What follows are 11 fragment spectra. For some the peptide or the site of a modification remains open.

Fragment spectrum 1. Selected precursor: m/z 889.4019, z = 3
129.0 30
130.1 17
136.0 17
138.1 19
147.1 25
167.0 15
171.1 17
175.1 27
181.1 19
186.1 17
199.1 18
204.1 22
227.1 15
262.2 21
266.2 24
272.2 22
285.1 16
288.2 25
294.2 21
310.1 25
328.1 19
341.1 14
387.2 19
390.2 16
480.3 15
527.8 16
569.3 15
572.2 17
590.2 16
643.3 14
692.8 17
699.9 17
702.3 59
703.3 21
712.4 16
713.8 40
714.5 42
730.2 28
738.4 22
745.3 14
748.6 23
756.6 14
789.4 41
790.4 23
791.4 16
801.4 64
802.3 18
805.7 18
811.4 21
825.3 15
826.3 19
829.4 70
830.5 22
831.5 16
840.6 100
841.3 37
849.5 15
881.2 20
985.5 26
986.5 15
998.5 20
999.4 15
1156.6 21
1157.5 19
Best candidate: RDDGQASVPTEISGTS[+79.9663]PVSPNTQDK [0.75]; else RDDGQASVPTEIS[+79.9663]GTSPVSPNTQDK [0.10]; else RDDGQASVPTEISGT[+79.9663]SPVSPNTQDK [0.05]
Positional isomers that this scan does not fully resolve.
Peak annotations under the best match: 129.0 a1 or y1-H2O, 147.1 y1, 262.2 y2, 272.2 b2, 387.2 b3, 390.2 y3, 527.8 y10-H3PO4 2+, 572.2 b5, 643.3 b6, 702.3 y6, 703.3 y6 isotope, 789.4 y7, 790.4 y7 isotope, 811.4 b8-H2O or y15-H2O 2+, 829.4 b8, 830.5 b8 isotope, 841.3 b16 2+, 985.5 y9, 986.5 y9 isotope, 1156.6 b11, 1157.5 b11 isotope

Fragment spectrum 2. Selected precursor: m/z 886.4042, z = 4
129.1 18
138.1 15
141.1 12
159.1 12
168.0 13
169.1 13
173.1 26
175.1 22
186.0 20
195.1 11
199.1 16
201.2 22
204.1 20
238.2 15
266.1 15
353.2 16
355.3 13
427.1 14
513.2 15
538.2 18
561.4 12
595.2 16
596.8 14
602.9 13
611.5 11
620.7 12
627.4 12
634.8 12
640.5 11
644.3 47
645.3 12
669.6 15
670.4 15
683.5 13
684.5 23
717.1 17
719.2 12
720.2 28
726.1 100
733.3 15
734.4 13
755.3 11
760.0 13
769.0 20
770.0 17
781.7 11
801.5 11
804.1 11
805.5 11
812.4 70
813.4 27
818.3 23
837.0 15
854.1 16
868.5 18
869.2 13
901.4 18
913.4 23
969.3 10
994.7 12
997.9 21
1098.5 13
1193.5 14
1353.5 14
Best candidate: unknown

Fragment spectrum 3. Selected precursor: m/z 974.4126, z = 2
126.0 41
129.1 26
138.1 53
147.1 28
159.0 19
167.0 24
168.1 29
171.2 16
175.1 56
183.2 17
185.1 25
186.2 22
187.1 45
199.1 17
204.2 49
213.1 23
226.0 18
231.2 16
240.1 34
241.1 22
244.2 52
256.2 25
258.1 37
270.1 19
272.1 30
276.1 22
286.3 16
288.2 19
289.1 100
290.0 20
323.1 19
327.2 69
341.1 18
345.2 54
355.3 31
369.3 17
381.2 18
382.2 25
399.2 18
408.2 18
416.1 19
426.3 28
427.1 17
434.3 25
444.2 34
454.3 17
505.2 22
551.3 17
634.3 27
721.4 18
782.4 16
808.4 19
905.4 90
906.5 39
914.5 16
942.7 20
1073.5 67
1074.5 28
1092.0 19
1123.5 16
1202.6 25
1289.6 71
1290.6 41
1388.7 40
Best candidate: SSTSVVSEVS[+79.9663]PSSETDNR [0.95]
Peak annotations: 147.1 a2, 175.1 y1, 258.1 b3-H2O, 272.1 y2-NH3, 276.1 b3, 289.1 y2, 345.2 b4-H2O, 444.2 b5-H2O, 505.2 y4, 634.3 y5, 721.4 y6, 808.4 y7, 905.4 y8, 906.5 y8 isotope, 1073.5 y10-H3PO4, 1074.5 y10-H3PO4 isotope, 1202.6 y11-H3PO4, 1289.6 y12-H3PO4, 1290.6 y12-H3PO4 isotope, 1388.7 y13-H3PO4

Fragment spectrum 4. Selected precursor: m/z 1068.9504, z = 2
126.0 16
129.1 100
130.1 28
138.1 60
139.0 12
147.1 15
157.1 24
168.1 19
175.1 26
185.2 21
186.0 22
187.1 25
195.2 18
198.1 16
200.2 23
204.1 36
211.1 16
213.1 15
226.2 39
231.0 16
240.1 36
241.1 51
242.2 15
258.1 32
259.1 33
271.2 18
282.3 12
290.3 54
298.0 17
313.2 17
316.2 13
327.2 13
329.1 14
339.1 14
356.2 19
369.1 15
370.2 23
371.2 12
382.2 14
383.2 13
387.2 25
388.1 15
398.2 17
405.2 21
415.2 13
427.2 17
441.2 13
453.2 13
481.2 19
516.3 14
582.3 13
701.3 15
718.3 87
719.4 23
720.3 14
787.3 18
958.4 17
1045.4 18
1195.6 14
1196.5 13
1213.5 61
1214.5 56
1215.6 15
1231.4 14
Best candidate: none found

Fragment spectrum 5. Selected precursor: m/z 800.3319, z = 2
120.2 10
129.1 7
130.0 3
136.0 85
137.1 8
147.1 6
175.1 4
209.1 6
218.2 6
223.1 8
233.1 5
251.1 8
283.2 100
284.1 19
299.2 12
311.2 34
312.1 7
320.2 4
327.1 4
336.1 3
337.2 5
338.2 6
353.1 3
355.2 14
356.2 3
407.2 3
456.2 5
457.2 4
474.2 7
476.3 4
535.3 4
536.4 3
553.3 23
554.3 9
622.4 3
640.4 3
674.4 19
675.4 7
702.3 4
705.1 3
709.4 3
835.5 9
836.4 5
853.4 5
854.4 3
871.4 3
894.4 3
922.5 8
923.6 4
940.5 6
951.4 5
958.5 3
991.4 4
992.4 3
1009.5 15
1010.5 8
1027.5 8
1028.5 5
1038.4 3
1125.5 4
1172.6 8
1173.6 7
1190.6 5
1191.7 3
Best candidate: no reliable match

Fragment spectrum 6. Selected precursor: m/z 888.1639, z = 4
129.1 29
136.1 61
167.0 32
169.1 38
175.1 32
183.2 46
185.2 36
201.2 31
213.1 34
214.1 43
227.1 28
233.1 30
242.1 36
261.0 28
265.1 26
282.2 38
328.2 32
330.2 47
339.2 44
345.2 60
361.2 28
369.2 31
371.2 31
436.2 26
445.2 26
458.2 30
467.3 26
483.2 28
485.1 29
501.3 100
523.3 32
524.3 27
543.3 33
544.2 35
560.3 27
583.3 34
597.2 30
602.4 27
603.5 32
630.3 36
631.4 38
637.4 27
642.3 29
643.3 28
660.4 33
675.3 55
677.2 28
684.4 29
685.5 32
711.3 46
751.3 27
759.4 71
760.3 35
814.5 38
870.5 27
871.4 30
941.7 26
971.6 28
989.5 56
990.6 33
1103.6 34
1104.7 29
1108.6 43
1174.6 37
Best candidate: unidentified

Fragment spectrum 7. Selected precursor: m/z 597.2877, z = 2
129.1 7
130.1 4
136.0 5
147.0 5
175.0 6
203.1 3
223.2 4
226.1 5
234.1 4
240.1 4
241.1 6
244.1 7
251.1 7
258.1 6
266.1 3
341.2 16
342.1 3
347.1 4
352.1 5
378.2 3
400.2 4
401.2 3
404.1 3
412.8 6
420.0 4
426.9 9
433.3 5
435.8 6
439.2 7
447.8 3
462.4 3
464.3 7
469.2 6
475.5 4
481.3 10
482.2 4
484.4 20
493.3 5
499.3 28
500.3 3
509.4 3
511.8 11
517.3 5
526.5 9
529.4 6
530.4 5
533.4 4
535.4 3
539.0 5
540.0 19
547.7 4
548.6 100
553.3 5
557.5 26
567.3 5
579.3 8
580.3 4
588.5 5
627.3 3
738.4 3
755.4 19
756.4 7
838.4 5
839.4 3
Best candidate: TRT[+79.9663]PEERPK [0.98]
Peak annotations: 129.1 y1-H2O, 147.0 y1, 240.1 b2-H2O, 241.1 b2-NH3, 244.1 y2, 258.1 b2, 341.2 b3-H3PO4, 400.2 y3, 426.9 b7-H3PO4 2+, 439.2 b3, 529.4 y4, 548.6 p-H3PO4 2+, 567.3 b5-H3PO4, 738.4 y6-NH3, 755.4 y6, 756.4 y6 isotope, 838.4 y7-H3PO4, 839.4 y7-H3PO4 isotope

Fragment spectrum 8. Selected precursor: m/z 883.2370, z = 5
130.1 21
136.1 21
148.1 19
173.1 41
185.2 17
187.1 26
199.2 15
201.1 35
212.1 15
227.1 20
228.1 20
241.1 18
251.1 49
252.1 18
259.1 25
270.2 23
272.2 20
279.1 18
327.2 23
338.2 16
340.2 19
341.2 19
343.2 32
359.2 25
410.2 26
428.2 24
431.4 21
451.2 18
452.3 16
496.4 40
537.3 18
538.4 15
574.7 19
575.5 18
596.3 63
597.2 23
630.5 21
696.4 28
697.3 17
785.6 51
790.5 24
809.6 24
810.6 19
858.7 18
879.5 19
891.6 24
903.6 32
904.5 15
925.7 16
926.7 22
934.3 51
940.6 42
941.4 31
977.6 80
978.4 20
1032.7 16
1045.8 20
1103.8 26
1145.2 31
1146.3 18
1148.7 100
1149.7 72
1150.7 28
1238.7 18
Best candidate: no peptide assigned

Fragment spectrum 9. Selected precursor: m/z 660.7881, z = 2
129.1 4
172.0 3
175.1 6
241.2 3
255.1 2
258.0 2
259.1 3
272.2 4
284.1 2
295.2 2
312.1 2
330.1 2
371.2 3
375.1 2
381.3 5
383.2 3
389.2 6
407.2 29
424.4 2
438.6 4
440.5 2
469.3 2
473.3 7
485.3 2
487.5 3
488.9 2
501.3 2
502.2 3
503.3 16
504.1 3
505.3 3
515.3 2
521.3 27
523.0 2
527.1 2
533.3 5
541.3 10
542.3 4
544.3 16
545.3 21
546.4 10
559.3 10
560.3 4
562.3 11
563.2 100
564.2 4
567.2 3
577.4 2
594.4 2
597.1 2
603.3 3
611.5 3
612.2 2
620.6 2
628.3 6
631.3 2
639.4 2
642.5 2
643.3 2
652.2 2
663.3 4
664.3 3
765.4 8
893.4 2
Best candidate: GNSAQHS[+79.9663]PSSLR [0.95]
Peak annotations: 172.0 b2, 175.1 y1, 241.2 b3-H2O, 259.1 b3, 312.1 b4-H2O, 330.1 b4, 375.1 y3, 541.3 y5-H2O, 559.3 y5, 560.3 y5 isotope, 628.3 y6-H3PO4, 765.4 y7-H3PO4, 893.4 y8-H3PO4

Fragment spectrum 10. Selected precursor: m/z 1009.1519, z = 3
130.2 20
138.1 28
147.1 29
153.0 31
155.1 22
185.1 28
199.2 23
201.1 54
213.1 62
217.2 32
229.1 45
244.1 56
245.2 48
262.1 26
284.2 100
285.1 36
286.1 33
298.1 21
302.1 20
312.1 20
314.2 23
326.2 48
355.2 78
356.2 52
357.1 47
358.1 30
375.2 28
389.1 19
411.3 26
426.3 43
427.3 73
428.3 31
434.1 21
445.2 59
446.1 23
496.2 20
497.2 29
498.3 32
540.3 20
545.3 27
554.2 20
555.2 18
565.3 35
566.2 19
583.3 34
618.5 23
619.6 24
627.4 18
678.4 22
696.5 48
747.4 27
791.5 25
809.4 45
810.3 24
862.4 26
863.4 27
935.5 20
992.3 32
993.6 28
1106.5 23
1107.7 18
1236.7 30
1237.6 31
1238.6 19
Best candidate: no peptide assigned

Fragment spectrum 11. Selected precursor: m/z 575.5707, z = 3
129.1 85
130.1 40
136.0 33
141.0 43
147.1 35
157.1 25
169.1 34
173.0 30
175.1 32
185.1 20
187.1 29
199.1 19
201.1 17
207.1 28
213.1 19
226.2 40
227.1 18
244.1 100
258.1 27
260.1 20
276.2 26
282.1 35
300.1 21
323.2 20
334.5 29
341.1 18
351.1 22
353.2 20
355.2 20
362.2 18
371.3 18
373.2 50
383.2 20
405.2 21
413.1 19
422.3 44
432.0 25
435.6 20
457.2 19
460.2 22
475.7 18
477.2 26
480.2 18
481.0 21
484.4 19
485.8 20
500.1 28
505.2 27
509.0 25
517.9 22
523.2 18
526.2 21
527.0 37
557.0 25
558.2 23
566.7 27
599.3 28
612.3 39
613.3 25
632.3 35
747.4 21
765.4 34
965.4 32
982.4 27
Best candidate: FQEQECPPS[+79.9663]PEPTR [0.99]
Peak annotations: 157.1 y1-H2O, 175.1 y1, 187.1 y3 2+, 258.1 b2-H2O or y2-H2O, 276.2 y2 or b2, 355.2 y3-H2O, 373.2 y3, 383.2 y7-H3PO4 2+ or b6 2+, 405.2 b3, 480.2 b8 2+, 481.0 y8 2+, 505.2 a4, 599.3 y5, 612.3 b10 2+, 765.4 b6

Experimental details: The sample was prepared from Mus musculus. Recorded on Orbitrap Fusion Lumos. Fragment masses are of low resolution, good to about 0.5 m/z.